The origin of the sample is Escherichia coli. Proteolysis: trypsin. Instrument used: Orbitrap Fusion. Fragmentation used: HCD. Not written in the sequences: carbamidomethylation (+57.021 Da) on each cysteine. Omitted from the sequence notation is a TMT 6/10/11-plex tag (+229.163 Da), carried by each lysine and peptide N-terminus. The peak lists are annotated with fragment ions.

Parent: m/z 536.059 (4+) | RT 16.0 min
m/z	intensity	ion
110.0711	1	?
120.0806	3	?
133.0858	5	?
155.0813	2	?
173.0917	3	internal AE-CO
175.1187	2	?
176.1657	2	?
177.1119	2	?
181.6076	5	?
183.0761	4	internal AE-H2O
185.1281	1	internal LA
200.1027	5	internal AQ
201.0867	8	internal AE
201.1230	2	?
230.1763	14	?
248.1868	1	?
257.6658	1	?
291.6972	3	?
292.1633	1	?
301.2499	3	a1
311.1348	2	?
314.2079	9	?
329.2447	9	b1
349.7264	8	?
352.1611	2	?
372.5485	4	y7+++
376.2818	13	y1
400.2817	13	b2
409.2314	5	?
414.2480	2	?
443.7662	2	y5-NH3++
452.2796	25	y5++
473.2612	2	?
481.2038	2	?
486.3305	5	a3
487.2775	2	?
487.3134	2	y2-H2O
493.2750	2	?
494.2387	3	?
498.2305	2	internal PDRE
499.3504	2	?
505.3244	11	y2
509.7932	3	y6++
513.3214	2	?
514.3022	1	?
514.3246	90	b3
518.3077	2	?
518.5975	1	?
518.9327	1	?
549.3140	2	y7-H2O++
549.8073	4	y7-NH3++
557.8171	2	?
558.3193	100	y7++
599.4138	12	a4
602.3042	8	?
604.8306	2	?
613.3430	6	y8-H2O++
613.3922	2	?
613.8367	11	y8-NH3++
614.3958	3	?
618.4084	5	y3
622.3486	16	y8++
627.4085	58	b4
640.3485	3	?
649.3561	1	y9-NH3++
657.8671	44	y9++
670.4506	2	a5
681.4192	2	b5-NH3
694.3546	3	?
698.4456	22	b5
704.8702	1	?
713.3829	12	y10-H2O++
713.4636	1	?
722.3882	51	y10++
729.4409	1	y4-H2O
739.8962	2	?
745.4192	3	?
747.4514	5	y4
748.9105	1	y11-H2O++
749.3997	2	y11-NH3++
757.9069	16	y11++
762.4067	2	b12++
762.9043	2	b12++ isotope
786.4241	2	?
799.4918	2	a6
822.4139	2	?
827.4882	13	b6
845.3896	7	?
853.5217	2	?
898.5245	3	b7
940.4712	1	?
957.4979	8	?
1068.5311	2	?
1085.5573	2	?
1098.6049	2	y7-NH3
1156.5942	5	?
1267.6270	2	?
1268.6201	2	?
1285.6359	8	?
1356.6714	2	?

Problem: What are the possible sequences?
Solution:
* VANLAEAQPDREIEK | 99%